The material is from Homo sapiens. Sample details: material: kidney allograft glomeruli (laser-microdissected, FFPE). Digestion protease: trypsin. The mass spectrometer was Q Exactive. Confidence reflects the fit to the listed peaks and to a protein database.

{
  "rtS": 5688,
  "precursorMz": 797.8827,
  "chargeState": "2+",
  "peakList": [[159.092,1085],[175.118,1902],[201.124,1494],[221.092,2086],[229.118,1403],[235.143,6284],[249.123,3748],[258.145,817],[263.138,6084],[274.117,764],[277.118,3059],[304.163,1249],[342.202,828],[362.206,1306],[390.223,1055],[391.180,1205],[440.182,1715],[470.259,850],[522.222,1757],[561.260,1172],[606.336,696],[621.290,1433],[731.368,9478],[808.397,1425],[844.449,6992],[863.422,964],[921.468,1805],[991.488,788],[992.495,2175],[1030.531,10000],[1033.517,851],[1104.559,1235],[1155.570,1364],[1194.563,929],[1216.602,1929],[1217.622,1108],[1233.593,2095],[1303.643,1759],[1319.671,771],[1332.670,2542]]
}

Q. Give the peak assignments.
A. y1 (175.12) | y2 (304.16) | y4 (561.26) | y6 (731.37) | y7 (844.45) | y8 (1030.53) | y9 (1216.60) | y10 (1303.64) | b2 (221.09) | b3-H2O (274.12) | imm W (159.09)

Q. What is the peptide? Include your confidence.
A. YGASWWIGLQEER
Certainty: very high, 99%
Alternative assignments: none close
Another precursor seems to contribute: VYVELQELVMDEK, 2+, precursor 797.91. Ions: b2 (263.14) | b3 (362.21) | y3 (391.18) | y4 (522.22) | y5 (621.29) | y7 (863.42) | y9 (1104.56) | y11 (1332.67)